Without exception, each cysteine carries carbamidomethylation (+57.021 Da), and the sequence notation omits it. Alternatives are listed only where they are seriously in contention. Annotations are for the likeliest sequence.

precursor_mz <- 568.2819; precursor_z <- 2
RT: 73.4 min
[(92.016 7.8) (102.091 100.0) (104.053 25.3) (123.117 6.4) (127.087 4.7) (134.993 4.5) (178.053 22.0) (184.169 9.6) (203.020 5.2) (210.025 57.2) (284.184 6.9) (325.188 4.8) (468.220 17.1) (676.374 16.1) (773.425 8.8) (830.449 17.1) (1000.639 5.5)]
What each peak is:
104.05 → imm. M
676.37 → y5
773.43 → y6
830.45 → y7
Candidates, best first:
1) SSMGPPQRLY: 90%
Calculated mass: 1134.5492 Da | Share of listed intensity explained: 21% | Source protein: Large ribosomal subunit protein uL1 (RpL10Ab, Q9VTP4) | Location: 208-217 | Species: Drosophila melanogaster

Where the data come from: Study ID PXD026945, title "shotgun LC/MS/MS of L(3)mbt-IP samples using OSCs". Species of origin: Drosophila melanogaster. The study asks how L(3)mbt represses germline genes in cultured Drosophila ovarian somatic cells. L(3)mbt was immunoprecipitated from nuclear extracts of control and L(3)mbt-knockdown cells, in two replicate experiments, to identify interacting proteins, which led to the co-repressor Lint-O (CG2662). Sample conditions: strain: ovarian somatic cells (OSC); material: nuclear extract; medium: Shields and Sang M3 insect medium with fly extract and FBS; extract: anti-L(3)mbt immunoprecipitate. The proteins underwent trypsin digestion. Spectra were recorded on Q Exactive Plus using HCD fragmentation.